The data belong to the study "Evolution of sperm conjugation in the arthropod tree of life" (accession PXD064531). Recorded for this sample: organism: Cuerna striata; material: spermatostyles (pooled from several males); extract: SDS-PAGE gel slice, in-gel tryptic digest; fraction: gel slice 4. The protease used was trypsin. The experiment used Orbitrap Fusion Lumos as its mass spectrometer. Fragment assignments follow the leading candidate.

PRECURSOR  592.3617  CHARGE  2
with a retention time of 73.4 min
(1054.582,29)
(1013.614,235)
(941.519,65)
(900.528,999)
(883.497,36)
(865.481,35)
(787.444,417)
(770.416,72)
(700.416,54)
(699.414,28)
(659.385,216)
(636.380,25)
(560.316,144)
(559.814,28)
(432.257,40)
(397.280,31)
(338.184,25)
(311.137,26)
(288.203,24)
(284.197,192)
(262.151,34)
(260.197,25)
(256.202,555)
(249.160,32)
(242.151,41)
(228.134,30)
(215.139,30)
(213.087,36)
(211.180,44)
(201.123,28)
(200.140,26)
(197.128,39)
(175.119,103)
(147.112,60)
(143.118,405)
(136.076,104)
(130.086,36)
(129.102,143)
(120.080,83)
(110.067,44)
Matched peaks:
175.119	y1 +R
262.151	y2 +S
432.257	y4 +AV
560.316	y5 +Q
659.385	y6 +V
787.444	y7 +Q
900.528	y8 +L
1013.614	y9 +L
284.197	b2 +[+57.0215]-LL
397.280	b3 +L
770.416	y7-NH3
883.497	y8-NH3
143.118	a1
256.202	a2
200.140	int(QV-CO)
228.134	int(QV)
242.151	int(LQ)
Peptide call: [+57.0215]-LLLQVQAVSR
Estimated confidence: 85%
Matched intensity: 77%
Cleavages seen: 8 of 9
Observed mass: 1182.709 Da
Residues whose order the peaks leave open: A7-V8